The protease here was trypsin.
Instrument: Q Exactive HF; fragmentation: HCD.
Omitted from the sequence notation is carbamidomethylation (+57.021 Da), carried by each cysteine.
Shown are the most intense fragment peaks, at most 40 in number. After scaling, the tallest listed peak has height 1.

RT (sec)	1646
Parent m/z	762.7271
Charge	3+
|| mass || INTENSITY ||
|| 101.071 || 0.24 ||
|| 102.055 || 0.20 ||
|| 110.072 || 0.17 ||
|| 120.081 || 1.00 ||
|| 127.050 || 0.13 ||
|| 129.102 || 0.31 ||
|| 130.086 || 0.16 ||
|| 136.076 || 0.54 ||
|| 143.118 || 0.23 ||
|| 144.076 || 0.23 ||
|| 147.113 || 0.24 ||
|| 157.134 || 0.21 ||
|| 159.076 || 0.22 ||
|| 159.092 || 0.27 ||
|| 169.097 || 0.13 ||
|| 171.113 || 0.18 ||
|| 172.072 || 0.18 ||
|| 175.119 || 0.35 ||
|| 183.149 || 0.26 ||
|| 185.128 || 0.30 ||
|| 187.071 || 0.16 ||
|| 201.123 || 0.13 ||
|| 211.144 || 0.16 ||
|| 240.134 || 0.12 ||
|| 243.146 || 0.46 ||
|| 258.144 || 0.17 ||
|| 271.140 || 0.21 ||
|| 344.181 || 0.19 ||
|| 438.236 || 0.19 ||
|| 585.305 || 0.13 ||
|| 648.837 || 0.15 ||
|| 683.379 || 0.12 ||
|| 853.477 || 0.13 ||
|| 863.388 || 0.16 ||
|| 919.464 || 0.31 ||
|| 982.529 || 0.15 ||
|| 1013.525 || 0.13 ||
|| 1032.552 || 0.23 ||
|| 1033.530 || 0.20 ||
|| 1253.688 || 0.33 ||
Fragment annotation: 147.113 -> y1, 438.236 -> y3, 585.305 -> y4, 863.388 -> y6, 185.128 -> b2, 683.379 -> b7, 853.477 -> b9, 1253.688 -> b13, 129.102 -> y1-H2O, 130.086 -> y1-NH3, 258.144 -> y2-NH3, 157.134 -> a2, 101.071 -> Q immonium, 102.055 -> E immonium, 120.081 -> F immonium, 136.076 -> Y immonium
Peptide candidates:
- LAAAEQVVALGETGLDYFYQK: probable
Modifications: none
Calculated monoisotopic mass: 2285.1580 Da
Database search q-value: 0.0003
Residues whose order the peaks leave open: L1-A2, A3-V7, V8-A9, L10-T13, G14-L15, D16-Y17, Y19-Q20